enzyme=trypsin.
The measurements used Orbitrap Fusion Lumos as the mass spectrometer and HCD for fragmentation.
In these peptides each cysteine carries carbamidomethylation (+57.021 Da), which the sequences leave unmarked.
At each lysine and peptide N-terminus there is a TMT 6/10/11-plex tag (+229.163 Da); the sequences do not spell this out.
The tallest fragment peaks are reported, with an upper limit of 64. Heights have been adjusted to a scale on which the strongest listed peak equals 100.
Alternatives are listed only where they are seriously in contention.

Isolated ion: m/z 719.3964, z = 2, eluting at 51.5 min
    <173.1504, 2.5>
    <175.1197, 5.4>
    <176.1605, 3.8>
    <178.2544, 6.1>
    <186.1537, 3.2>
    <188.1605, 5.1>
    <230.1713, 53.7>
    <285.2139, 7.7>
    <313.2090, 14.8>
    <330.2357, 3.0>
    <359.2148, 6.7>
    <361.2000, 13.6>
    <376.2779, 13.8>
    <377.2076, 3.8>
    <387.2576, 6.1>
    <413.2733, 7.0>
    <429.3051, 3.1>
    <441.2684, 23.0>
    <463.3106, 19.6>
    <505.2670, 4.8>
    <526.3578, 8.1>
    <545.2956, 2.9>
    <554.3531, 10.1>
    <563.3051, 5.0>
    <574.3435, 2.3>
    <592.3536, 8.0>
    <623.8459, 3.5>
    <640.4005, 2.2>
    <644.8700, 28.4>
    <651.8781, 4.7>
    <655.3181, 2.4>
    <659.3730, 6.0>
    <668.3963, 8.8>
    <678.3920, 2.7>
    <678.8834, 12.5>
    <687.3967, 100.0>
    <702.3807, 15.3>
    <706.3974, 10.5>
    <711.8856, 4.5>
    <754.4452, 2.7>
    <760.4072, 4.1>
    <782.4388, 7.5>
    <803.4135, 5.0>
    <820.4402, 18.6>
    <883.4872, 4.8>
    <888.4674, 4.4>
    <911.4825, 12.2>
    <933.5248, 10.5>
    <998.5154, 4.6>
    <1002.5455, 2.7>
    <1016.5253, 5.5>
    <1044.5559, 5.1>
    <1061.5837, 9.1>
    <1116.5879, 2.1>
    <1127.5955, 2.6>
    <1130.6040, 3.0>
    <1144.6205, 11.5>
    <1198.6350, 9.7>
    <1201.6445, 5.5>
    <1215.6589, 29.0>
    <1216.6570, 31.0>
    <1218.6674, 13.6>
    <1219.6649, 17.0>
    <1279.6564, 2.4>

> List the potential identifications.
M[Oxidation]QINNESK (99%)

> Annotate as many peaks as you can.
376.2779 [y_1], 463.3106 [y_2], 592.3536 [y_3], 706.3974 [y_4], 820.4402 [y_5], 933.5248 [y_6], 1061.5837 [y_7], 377.2076 [b_1], 505.2670 [b_2], 574.3435 [y_3-H2O], 803.4135 [y_5-NH3], 1044.5559 [y_7-NH3], 441.2684 [b_2-CH4SO], 554.3531 [b_3-CH4SO], 668.3963 [b_4-CH4SO], 782.4388 [b_5-CH4SO], 911.4825 [b_6-CH4SO], 998.5154 [b_7-CH4SO], 687.3967 [parent-CH4SO++], 230.1713 [tag ion]

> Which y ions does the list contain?
y1, y2, y3, y4, y5, y6 and y7.

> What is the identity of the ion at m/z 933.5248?
m/z 933.5248 represents y_6, namely the last 6 residues (INNESK), charge 1+.